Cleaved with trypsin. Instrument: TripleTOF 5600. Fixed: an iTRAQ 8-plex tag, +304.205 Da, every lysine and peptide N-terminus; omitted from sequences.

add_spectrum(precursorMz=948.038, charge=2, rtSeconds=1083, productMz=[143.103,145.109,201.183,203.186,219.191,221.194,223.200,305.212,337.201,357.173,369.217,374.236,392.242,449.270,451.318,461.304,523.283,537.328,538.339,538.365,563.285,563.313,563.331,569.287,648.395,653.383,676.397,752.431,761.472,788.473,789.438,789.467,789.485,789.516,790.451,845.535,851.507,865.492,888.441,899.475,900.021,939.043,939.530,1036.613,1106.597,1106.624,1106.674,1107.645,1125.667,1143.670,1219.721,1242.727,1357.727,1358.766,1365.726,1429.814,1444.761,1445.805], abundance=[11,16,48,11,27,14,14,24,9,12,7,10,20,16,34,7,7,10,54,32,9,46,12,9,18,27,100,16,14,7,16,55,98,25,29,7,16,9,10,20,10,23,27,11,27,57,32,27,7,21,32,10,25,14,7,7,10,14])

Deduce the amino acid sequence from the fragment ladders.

Precursor (2+) at m/z 948.038: neutral mass 1894.061 Da.

y series, reading in from the C-terminus, initial value water plus a proton (19.018):
y1 451.318: +432.300 = K(+304.21)
y3 653.383: +202.065 = tentatively A + M, or C + V, or D + S, order unknown
y5 851.507: +198.124 = a mass that would fit V + V
y ion 1106.624: +255.117 = an unread stretch
y ion 1219.721: +113.097 = L/I
Last y ion to whole peptide (MH+): 675.35 = an unread stretch

b ions: N-terminus first, starting mass one proton (1.007):
b1 392.242: +391.235 = S with the terminal +304.21
b2 449.270: +57.028 = G
b3 563.313: +114.043 = N
b4 676.397: +113.084 = L/I
b5 789.485: +113.088 = L/I
b ion 1143.670: +354.185 = an unread stretch
b ion 1242.727: +99.057 = V
What is left from the last b ion to MH+ less water: 634.33 = an unread stretch

The complement of y 851.507 lies 99.10 from b 1143.670: V

Putting the steps together: SGNLL[gap 255.117]VV[gap 202.065]K. This is not a full sequence. Read L as L or I.

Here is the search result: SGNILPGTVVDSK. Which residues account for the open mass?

The gap of 255.117 is PGT, calculated 255.122.
The gap of 202.065 is DS, calculated 202.059.
Whole peptide: calculated 1894.099 Da, measured 1894.061.

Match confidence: almost certain, 99%
Peak annotations: 305.212 intact tag | 369.217 int(LPGT) | 392.242 b1 | 449.270 b2 | 451.318 y1 | 563.313 b3 | 648.395 a4 | 653.383 y3 | 676.397 b4 | 752.431 y4 | 789.485 b5 | 851.507 y5 | 939.043 prec-H2O++ | 939.530 prec-NH3++ | 1106.624 y8 | 1125.667 b9-H2O | 1143.670 b9 | 1219.721 y9 | 1242.727 b10 | 1429.814 y11-NH3